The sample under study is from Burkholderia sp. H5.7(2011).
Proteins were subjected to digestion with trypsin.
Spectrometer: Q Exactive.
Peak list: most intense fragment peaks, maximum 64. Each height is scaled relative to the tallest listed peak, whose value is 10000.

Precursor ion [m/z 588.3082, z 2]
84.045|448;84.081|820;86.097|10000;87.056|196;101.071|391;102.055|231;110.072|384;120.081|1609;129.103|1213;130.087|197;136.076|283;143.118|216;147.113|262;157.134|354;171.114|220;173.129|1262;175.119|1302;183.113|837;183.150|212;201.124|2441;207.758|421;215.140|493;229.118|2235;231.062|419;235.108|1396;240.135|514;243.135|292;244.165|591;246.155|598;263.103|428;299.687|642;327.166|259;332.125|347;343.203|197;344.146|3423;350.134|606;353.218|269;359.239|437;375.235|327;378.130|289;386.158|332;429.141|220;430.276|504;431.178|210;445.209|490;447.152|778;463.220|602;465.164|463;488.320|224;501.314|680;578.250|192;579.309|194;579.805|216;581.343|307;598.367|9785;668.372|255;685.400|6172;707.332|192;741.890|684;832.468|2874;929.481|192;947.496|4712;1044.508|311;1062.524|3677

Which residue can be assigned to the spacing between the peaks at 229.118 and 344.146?
They sit 115.028 apart, and that matches aspartate (D) (residue mass 115.027).

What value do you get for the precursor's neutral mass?
Computed: 1174.602 Da. Method: (m/z − 1.00728) × 2.

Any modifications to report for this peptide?
No modification to report.

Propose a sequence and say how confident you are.
IDDFSPAAIAR (0.99)

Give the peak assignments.
86.097: Imm-L/I; 120.081: Imm-F; 175.119: y1; 201.124: a2; 229.118: b2; 231.062: internal DD; 235.108: internal FS; 240.135: internal PAA; 246.155: y2; 263.103: internal DF; 299.687: y6^2; 327.166: internal SPAA; 332.125: internal DFS-H2O; 343.203: y7^2; 344.146: b3; 350.134: internal DFS; 353.218: internal PAAI; 359.239: y3; 378.130: internal DDF; 430.276: y4; 465.164: internal DDFS; 501.314: y5; 578.250: b5; 581.343: y6-NH3; 598.367: y6; 668.372: y7-NH3; 685.400: y7; 832.468: y8; 929.481: y9-H2O; 947.496: y9; 1044.508: y10-H2O; 1062.524: y10